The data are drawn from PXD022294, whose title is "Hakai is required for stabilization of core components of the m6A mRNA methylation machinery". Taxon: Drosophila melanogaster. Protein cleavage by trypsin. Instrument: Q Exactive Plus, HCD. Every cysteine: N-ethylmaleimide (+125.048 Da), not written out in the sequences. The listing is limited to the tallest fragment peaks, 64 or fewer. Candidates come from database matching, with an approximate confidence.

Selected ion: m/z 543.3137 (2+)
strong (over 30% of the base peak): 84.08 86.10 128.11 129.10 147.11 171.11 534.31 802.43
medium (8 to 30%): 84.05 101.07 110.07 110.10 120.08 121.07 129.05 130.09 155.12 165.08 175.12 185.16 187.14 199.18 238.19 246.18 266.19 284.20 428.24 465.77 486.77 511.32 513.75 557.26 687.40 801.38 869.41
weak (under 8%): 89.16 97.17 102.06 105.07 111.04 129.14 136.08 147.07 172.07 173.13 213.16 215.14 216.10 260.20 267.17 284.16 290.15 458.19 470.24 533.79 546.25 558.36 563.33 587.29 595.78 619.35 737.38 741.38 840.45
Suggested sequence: [+42.0106]-LKDEVNVVK (very likely)
Modified residues: acetylation on the N-terminus; Molecular formula: C48H84N12O16; Calculated mass: 1084.6128 Da; Precursor error: +0.0 ppm; Bonds covered: 7 of 8; Protein match: Eukaryotic translation initiation factor 3 subunit C (eIF3c, A1ZAX1); Residues: 450-458; Species: Drosophila melanogaster; Neutral mass: 1084.613 Da; Residues the ladder does not order: V5-N6
Interpreted peaks: 802.43 = y7, 129.10 = y1-H2O, 86.10 = immonium L/I, 534.31 = p-H2O++, 147.11 = y1, 84.08 = immonium K-NH3, 128.11 = a1, 266.19 = b2-H2O, 130.09 = y1-NH3, 246.18 = y2, 687.40 = y6, 465.77 = y8++, 284.20 = b2, 84.05 = immonium E-H2O, 741.38 = b6, 267.17 = b2-NH3, 840.45 = b7, 458.19 = internal DEVN, 558.36 = y5, 102.06 = immonium E